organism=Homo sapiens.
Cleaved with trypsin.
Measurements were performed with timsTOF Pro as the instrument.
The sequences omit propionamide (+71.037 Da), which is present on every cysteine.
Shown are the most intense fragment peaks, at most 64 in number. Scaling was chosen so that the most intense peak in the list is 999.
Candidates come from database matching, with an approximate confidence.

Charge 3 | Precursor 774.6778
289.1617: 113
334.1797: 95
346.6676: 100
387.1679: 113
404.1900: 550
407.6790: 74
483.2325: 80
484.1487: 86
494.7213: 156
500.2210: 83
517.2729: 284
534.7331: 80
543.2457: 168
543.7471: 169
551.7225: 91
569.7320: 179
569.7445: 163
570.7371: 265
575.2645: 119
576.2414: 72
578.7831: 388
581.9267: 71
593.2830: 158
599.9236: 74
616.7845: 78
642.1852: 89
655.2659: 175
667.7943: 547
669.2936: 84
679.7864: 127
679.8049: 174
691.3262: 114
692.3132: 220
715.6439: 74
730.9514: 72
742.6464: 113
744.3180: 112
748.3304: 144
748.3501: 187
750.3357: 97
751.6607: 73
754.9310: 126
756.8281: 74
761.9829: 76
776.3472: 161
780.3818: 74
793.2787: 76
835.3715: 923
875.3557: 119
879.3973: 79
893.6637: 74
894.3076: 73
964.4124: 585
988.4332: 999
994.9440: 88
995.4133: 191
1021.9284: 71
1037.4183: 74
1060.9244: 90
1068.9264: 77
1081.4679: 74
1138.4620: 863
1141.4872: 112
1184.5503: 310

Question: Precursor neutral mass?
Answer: The m/z less the proton mass (1.00728), all multiplied by 3, is 2321.012 Da.

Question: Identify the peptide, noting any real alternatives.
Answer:
1) GYIGTHCGQPVCESGCLN(+0.98)GGR (near certain, 98%)

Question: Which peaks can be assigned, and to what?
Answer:
* 289.1617 = y3
* 334.1797 = b3
* 387.1679 = y4-NH3
* 404.1900 = y4
* 494.7213 = b9^2
* 500.2210 = int(PVCE)
* 517.2729 = y5
* 534.7331 = b10-NH3^2
* 543.2457 = b10^2
* 543.7471 = b10^2 isotope
* 569.7320 = y10^2
* 667.7943 = y12^2
* 679.8049 = b12^2
* 691.3262 = y6
* 744.3180 = b13^2
* 748.3501 = y7
* 835.3715 = y8
* 964.4124 = y9
* 988.4332 = b9
* 1037.4183 = b19-NH3^2
* 1138.4620 = y10
* 1184.5503 = b11

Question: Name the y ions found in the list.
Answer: y3, y4, y5, y6, y7, y8, y9, y10 and y12.